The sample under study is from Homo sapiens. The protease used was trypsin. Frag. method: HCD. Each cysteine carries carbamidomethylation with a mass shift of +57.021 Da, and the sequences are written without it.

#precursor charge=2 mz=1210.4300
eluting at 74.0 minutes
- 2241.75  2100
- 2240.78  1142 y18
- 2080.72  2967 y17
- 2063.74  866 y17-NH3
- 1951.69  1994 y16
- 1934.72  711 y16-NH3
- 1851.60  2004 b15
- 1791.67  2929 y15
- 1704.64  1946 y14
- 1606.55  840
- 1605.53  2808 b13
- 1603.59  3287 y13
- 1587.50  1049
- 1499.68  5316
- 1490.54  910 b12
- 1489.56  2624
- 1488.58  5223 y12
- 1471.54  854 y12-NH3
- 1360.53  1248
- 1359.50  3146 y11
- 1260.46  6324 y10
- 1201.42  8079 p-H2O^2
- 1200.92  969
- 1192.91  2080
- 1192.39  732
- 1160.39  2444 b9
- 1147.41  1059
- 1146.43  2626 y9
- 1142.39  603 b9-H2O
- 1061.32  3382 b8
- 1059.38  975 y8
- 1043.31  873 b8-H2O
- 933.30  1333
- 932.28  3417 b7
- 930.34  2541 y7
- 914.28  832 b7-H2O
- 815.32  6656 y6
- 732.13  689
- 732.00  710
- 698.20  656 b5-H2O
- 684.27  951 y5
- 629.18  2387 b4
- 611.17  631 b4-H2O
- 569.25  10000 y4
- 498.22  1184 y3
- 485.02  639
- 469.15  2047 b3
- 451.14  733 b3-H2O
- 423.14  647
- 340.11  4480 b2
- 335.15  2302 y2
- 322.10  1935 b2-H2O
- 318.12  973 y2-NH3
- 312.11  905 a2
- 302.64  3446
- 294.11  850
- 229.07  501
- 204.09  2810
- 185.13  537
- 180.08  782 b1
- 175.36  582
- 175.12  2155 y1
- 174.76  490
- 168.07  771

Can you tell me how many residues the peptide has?
19 residues long.

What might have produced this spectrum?
[+42.0106]-HCECSTDEVNSEDMDAYCR - confident

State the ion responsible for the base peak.
That peak, m/z 569.25, is y4: the last 4 residues (AYCR), charge 1+.

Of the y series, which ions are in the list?
y1, y2, y3, y4, y5, y6, y7, y8, y9, y10, y11, y12, y13, y14, y15, y16, y17 and y18.

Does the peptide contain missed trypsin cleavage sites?
There are none.

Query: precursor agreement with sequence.
The m/z should be 1210.4301 in theory, so the error is -0.1 ppm.